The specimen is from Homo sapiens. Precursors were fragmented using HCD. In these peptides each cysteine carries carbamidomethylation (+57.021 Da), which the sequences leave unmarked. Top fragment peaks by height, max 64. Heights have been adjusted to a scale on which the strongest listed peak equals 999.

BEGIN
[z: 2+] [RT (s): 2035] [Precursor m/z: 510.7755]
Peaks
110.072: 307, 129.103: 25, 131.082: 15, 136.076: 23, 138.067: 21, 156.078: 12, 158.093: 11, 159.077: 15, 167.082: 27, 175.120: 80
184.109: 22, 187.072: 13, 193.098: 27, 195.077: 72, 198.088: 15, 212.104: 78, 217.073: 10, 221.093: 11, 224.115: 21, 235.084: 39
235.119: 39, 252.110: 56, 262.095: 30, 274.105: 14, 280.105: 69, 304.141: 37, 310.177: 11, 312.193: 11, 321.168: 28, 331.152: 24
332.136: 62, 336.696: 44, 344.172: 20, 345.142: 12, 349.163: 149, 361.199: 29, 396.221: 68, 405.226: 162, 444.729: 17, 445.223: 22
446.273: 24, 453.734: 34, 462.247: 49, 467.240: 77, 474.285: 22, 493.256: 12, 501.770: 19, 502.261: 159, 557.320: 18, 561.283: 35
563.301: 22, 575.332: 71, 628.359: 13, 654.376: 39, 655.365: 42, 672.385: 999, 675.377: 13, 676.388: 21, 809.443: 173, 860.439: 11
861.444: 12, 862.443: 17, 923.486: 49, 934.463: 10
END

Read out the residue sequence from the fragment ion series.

The precursor sits at m/z 510.7755 with charge 2+, so the neutral mass is 1019.536 Da.

Here is the y series, read from the C-terminus and starting from water plus a proton (19.018):
y1 175.120: +156.102 = R
y2 361.199: +186.079 = W
y3 474.285: +113.086 = L/I
y4 575.332: +101.047 = T
y5 672.385: +97.053 = P
y6 809.443: +137.058 = H
y7 923.486: +114.043 = N
Delta mass, final y ion to intact peptide (MH+): 97.06 = P

The b-ion series, read from the N-terminus, with a start of 1.007 (one proton):
b2 212.104: +211.097 = maybe N + P; order not shown
b3 349.163: +137.059 = H

Result: PNHPTLWR, 1019.530 Da (calculated). The mass differences alone cannot distinguish L from I.

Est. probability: 99%
Peak identities:
y5 672.385
immonium H 110.072
y6 809.443
y6++ 405.226
precursor-NH3++ 502.261
b3 349.163
y1 175.120
b2 212.104
b2-NH3 195.077
y4 575.332
y6-H2O++ 396.221
b3-NH3 332.136
internal-NH 252.110
y7++ 462.247
y7 923.486
y5++ 336.696
y5-NH3 655.365
internal-HP 235.119
y5-H2O 654.376
y7-NH3++ 453.734
y2 361.199
a3 321.168
b3-H2O 331.152
y3 474.285
a2 184.109
internal-NH-CO 224.115
y2-NH3 344.172
precursor-H2O++ 501.770
y4-H2O 557.320
internal-PTL 312.193
y1-NH3 158.093